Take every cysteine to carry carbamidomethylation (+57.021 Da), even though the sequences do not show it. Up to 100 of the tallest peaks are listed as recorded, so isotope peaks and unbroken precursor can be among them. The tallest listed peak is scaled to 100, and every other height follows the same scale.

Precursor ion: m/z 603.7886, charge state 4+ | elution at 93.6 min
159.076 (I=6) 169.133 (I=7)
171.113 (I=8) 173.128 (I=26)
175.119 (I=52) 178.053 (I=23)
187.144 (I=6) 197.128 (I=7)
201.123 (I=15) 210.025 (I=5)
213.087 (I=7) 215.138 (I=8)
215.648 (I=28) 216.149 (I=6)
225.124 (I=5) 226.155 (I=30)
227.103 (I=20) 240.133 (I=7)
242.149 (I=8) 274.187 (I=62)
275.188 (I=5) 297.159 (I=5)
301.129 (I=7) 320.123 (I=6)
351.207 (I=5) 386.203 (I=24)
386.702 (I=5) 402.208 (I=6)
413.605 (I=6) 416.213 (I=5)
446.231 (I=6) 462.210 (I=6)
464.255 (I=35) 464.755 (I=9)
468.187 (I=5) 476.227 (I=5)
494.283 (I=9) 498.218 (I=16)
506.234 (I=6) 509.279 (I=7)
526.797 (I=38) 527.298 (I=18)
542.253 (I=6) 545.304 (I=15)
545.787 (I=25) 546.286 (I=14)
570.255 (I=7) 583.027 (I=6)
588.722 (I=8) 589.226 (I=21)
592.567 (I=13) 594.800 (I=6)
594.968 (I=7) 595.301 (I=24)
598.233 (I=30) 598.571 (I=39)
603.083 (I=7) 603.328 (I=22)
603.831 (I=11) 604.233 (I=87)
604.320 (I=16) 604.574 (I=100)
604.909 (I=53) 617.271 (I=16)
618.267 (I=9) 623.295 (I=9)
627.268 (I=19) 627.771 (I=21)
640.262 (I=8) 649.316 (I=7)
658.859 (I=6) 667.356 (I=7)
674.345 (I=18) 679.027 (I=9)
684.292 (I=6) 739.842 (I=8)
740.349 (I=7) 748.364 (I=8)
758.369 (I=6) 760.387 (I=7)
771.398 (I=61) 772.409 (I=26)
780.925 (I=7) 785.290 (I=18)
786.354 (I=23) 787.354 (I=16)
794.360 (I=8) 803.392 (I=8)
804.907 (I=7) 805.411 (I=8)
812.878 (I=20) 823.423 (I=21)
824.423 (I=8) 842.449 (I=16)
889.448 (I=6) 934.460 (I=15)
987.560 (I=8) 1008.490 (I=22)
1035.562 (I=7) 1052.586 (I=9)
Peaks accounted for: 175.119 [y(1) +R]; 274.187 [y(2) +V]; 446.231 [y(4) +GD]; 545.304 [y(5) +V]; 674.345 [y(6) +E]; 771.398 [y(7) +P]; 386.203 [y(7) 2+]; 934.460 [y(8) +Y]; 476.227 [b(4)]; 623.295 [b(5) +F]; 786.354 [b(6) +Y]; 462.210 [b(7) 2+ +H]; 627.268 [b(10) 2+ +SEN]; 739.842 [b(12) 2+ +PK]; 618.267 [b(10)-H2O 2+]; 595.301 [a(5)]; 320.123 [GDF internal]; 468.187 [HSEN internal]; 498.218 [PEVGD internal]; 275.188 [y(2) isotope]; 386.702 [y(7) 2+ isotope]; 627.771 [b(10) 2+ isotope]; 740.349 [b(12) 2+ isotope]; 787.354 [b(6) isotope]
First choice: RGDFFYHSENPKYPEVGDVR
Confidence: almost certain, 99%
Elemental formula: C109H154N30O33 | Intensity explained: 28% | Bonds covered: 12 of 19 | Taxon: Mus musculus | Residues whose order the peaks leave open: R1-F4, S8-N10, P11-K12, G17-D18

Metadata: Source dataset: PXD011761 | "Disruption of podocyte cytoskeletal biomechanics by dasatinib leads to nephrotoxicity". Source species: Mus musculus. The sample: strain: conditionally immortalized mouse podocyte line; material: differentiated podocytes (cultured cells); treatment: dasatinib; dose: 2 µM; time: 1 h treatment; extract: phosphotyrosine immunoprecipitation, in-gel trypsin digest. The digesting enzyme was trypsin. Measured on Q Exactive.